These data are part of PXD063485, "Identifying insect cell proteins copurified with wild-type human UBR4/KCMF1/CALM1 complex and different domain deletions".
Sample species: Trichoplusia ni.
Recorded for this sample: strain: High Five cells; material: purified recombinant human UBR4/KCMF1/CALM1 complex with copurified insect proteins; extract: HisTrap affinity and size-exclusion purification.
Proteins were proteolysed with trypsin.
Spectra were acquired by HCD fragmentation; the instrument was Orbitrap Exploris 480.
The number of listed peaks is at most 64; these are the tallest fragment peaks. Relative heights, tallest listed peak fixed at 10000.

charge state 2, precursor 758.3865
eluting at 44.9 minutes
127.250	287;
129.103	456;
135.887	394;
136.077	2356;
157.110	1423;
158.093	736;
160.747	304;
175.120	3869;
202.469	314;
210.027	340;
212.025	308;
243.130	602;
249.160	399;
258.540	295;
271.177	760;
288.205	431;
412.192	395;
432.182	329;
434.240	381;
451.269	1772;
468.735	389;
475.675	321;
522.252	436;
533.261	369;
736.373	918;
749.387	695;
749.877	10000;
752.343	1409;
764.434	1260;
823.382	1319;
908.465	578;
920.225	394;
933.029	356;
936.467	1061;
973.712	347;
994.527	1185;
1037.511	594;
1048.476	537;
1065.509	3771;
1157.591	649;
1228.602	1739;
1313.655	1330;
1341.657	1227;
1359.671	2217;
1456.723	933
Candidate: RMAYTEAIEYLR (very strong)
Modifications: none | Theoretical neutral mass: 1514.7551 Da | Share of listed intensity explained: 82% | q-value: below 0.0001 | From protein: Asparagine--tRNA ligase, cytoplasmic (LOC113503013, A0A7E5WIQ6) | Organism: Trichoplusia ni | Order not fixed by the main ion series: M2-A3, T5-E6
Peak labels:
127.250	287 n/a;
129.103	456 n/a;
135.887	394 n/a;
136.077	2356 imm Y;
157.110	1423 y1-H2O;
158.093	736 y1-NH3;
160.747	304 n/a;
175.120	3869 y1;
202.469	314 n/a;
210.027	340 n/a;
212.025	308 n/a;
243.130	602 n/a;
249.160	399 n/a;
258.540	295 n/a;
271.177	760 y2-NH3;
288.205	431 y2;
412.192	395 b7 2+;
432.182	329 n/a;
434.240	381 y3-NH3;
451.269	1772 y3;
468.735	389 b8 2+;
475.675	321 n/a;
522.252	436 b4;
533.261	369 b9 2+;
736.373	918 n/a;
749.387	695 parent-H2O 2+;
749.877	10000 parent-NH3 2+;
752.343	1409 b6;
764.434	1260 y6;
823.382	1319 b7;
908.465	578 a8;
920.225	394 n/a;
933.029	356 n/a;
936.467	1061 b8;
973.712	347 n/a;
994.527	1185 y8;
1037.511	594 a9;
1048.476	537 b9-NH3;
1065.509	3771 b9;
1157.591	649 y9;
1228.602	1739 n/a;
1313.655	1330 a11;
1341.657	1227 b11;
1359.671	2217 y11;
1456.723	933 n/a